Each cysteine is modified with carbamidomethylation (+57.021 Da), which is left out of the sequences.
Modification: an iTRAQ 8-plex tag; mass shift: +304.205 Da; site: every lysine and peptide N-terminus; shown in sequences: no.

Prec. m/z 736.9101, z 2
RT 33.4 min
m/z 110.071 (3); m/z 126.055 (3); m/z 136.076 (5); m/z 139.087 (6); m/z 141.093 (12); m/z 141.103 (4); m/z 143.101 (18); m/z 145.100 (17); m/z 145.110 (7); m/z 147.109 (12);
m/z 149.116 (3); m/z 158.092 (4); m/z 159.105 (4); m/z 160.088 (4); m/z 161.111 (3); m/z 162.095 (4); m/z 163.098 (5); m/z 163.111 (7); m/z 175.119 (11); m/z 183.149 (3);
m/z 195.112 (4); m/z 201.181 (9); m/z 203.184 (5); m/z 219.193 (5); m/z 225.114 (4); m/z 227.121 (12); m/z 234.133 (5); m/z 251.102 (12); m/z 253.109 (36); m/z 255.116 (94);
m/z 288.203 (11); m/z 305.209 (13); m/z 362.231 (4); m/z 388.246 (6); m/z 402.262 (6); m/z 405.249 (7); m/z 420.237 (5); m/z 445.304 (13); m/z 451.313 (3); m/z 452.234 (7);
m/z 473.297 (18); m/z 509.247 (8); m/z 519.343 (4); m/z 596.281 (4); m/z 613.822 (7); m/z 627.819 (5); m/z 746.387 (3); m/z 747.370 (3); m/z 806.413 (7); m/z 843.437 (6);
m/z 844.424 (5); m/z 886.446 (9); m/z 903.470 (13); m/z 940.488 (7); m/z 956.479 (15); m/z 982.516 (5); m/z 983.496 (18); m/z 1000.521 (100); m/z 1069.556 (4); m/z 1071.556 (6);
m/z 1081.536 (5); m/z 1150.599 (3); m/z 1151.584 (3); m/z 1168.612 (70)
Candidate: PAPPPISGGGYR, probability 99%
Mods: only the fixed ones; Calculated mass: 1471.8090 Da; Precursor mass error: -2.3 ppm; Backbone bonds with an ion: 8 of 11; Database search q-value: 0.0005; Source protein: Fibrinogen beta chain (FGB, P02675); Organism: Homo sapiens; Precursor neutral mass: 1471.806 Da
Ions assigned: 175.119: y1 | 452.234: y4 | 509.247: y5 | 596.281: y6 | 806.413: y8 | 903.470: y9 | 1000.521: y10 | 1071.556: y11 | 402.262: b1 | 473.297: b2 | 158.092: y1-NH3 | 886.446: y9-NH3 | 982.516: y10-H2O | 983.496: y10-NH3 | 445.304: a2 | 405.249: int. PPPI | 136.076: immonium Y

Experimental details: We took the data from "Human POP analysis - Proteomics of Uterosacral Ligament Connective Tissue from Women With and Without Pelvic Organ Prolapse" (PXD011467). The biological source of the sample is Homo sapiens. Conditions of this sample: material: uterosacral ligament connective tissue. Peptides were produced with trypsin as the protease. The instrument used was Q Exactive.